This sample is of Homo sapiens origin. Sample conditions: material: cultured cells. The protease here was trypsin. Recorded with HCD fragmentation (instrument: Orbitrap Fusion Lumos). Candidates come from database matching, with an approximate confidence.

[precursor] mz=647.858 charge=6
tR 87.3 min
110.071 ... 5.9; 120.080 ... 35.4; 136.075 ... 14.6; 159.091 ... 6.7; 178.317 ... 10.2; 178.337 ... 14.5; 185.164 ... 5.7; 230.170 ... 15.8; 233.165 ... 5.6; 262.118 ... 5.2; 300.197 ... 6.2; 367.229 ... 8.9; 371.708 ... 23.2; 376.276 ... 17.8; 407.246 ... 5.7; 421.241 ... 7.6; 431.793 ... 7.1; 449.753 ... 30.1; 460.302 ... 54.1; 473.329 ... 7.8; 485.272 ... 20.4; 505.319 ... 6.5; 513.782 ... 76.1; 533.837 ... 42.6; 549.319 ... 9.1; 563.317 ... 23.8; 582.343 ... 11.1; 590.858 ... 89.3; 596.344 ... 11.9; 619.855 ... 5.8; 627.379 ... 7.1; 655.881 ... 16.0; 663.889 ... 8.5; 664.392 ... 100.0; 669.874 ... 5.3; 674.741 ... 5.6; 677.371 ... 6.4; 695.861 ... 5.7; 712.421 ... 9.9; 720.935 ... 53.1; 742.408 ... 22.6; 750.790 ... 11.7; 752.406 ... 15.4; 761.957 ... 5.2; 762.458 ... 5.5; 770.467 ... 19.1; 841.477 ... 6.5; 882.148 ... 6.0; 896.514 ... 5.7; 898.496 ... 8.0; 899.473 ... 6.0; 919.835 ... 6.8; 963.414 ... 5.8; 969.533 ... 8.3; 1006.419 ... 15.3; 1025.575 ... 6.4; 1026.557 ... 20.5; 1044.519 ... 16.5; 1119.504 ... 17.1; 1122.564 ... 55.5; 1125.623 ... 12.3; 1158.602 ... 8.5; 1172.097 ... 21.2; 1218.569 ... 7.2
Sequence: (tmt)-HFIDVGAGVIDEDYRGNVGVVLFNFGK(tmt)EK(tmt)
How sure: confident
Alternative assignments: none in contention
Modifications: a TMT 6/10/11-plex tag on the N-terminus, a TMT 6/10/11-plex tag on K27 and a TMT 6/10/11-plex tag on K29 | Monoisotopic mass: 3881.1084 Da | From protein: Deoxyuridine 5'-triphosphate nucleotidohydrolase, mitochondrial (DUT, P33316)
Ions assigned:
ion	m/z
imm. H	110.071
imm. F	120.080
imm. Y	136.075
intact tag	230.170
int. FN	262.118
b1	367.229
b4^2	371.708
y1	376.276
b5^2	421.241
y3^2	431.793
b6^2	449.753
y4^2	460.302
b7^2	485.272
y2	505.319
b8^2	513.782
y5^2	533.837
b9^2	563.317
y6-NH3^2	582.343
y6^2	590.858
b10^2	619.855
b3	627.379
y7-NH3^2	655.881
y7^2	664.392
b11^2	677.371
y8-NH3^2	712.421
y8^2	720.935
b4	742.408
y9-NH3^2	761.957
y9-NH3^2 13C	762.458
y9^2	770.467
b5	841.477
y19^3	882.148
b6	898.496
y20^3	919.835
b7	969.533
b8	1026.557
b17^2	1044.519
b19^2	1122.564
b9	1125.623
b20^2	1172.097